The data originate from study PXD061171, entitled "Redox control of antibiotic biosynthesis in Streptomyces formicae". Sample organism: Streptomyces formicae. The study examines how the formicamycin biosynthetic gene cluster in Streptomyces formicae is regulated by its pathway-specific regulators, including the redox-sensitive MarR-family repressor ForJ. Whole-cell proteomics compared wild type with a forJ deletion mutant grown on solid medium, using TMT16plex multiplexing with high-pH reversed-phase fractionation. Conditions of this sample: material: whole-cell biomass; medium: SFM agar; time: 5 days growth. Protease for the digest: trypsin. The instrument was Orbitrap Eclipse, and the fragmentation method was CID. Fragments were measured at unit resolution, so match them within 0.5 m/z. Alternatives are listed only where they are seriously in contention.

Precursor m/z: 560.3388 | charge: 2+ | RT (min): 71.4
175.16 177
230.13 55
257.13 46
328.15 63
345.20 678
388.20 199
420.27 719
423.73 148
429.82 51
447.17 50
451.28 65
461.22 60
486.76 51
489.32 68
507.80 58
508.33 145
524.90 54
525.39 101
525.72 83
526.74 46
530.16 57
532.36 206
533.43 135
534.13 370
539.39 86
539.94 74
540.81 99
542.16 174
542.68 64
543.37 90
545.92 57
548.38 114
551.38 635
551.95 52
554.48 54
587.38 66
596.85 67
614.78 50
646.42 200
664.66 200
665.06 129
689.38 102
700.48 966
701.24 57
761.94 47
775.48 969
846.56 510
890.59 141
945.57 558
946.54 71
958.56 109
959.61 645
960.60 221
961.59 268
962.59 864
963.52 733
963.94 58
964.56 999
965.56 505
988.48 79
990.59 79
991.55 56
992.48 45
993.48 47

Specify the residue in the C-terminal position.
It is arginine (R).

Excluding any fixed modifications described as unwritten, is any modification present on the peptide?
Yes, the peptide has a TMTpro tag on the N-terminus.

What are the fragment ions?
ion	m/z
y1 +R	175.16
y3 +AV	345.20
y5 +LE	587.38
y6 +L	700.48
b1 +(+304.21)-D	420.27
b3 +LL	646.42
b4 +E	775.48
b5 +A	846.56
b6 +V	945.57
y2-17	257.13
y3-17	328.15
prec-18(2+)	551.38
b6 13C	946.54

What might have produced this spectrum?
(+304.21)-DLLEAVR
Estimated probability: 98%
Other contenders: n/a

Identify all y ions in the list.
y1, y3, y5 and y6.

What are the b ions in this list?
b1, b3, b4, b5 and b6.

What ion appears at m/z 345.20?
You are looking at y3 at m/z 345.20, which corresponds to the last 3 residues (AVR), charge 1+.

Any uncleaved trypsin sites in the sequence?
Zero missed sites.